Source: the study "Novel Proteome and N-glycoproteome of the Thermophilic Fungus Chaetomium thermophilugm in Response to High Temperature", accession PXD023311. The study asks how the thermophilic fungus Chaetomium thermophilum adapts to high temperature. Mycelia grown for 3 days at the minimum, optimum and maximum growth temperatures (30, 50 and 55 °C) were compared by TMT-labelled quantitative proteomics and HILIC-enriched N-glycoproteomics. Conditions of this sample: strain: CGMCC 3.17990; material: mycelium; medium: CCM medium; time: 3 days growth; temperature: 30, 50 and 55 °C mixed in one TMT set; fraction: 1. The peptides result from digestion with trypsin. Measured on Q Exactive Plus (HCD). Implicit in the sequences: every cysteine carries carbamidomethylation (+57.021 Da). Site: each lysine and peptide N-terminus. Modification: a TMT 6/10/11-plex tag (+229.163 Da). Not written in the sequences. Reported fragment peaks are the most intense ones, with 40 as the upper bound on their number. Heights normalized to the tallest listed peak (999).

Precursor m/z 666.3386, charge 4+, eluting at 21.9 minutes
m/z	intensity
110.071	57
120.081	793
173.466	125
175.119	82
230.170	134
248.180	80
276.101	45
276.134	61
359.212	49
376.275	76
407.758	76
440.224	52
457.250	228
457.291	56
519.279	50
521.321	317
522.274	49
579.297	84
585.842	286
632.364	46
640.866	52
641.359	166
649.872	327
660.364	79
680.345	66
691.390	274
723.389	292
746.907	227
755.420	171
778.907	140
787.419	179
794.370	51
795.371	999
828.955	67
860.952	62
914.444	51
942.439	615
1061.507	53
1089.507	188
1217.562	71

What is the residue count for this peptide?
Peptide length = 19 residues.

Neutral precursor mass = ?
From (m/z − 1.00728) × 4 we get 2661.325 Da.

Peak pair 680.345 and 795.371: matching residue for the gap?
A difference of 115.026 is observed; it matches aspartate (D), residue mass 115.027.

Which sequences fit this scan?
EYGTDFFQM[Oxidation]QEGAVKPGQR 99%

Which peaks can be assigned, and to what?
120.081 immonium F | 175.119 y1 | 230.170 whole tag | 276.101 QM[Oxidation] internal | 276.134 FQ internal | 359.212 b1 | 407.758 y5 2+ | 440.224 y4-NH3 | 457.250 y4 | 457.291 y6 2+ | 521.321 y8 2+ | 522.274 b2 | 579.297 b3 | 585.842 y9 2+ | 640.866 y10-H2O 2+ | 641.359 y10-NH3 2+ | 649.872 y10 2+ | 680.345 b4 | 691.390 y11-CH4SO 2+ | 723.389 y11 2+ | 755.420 y12-CH4SO 2+ | 778.907 y12-NH3 2+ | 787.419 y12 2+ | 795.371 b5 | 828.955 y13-CH4SO 2+ | 860.952 y13 2+ | 914.444 a6 | 942.439 b6 | 1061.507 a7 | 1089.507 b7 | 1217.562 b8

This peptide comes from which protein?
adenine phosphoribosyltransferase (CTHT_0058720, G0SCX6, Chaetomium thermophilum), residues 152 to 170.

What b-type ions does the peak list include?
b1, b2, b3, b4, b5, b6, b7 and b8.